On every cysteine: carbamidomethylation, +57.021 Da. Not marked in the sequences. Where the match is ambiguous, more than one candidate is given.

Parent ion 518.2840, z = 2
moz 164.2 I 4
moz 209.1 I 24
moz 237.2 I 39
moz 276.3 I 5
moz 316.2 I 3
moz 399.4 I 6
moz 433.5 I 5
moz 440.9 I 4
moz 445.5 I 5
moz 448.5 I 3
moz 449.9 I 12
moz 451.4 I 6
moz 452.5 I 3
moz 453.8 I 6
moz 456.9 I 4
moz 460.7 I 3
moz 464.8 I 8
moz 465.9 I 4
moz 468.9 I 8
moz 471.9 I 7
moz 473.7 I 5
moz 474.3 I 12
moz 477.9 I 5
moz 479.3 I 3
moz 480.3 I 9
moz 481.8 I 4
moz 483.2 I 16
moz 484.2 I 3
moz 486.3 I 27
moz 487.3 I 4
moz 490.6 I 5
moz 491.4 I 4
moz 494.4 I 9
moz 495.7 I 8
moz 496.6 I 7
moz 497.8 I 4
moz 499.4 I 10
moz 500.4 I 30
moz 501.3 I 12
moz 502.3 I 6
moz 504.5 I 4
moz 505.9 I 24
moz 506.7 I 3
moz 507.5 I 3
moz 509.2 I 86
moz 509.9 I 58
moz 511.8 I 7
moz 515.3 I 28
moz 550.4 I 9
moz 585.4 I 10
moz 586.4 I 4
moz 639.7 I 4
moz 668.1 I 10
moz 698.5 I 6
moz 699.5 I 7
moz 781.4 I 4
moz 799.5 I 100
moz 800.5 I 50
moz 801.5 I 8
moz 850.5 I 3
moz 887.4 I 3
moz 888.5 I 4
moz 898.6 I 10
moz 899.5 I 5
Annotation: 399.4: y(3) +HSR, 486.3: y(4) +S, 585.4: y(5) +V, 698.5: y(6) +L, 799.5: y(7) +T, 898.6: y(8) +V, 449.9: y(8)++, 237.2: b(2) +HV, 451.4: b(4) +TL, 550.4: b(5) +V, 781.4: y(7)-H2O, 209.1: a(2), 509.2: precursor-H2O++, 487.3: y(4) isotope, 586.4: y(5) isotope, 800.5: y(7) isotope, 899.5: y(8) isotope
Best match: HVTLVSHSR (probable)
Modified residues: none | Elemental formula: C44H74N16O13 | Calculated monoisotopic mass: 1034.5621 Da | Backbone bonds with an ion: 6 of 8

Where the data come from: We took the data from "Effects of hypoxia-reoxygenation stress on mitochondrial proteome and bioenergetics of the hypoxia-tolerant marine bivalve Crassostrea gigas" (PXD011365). The sample was sourced from Magallana gigas. Conditions of this sample: material: gill mitochondria; extract: phosphoprotein-enriched mitochondrial proteins. Digestion of the proteins employed trypsin. Fragment masses are of low resolution, good to about 0.5 m/z.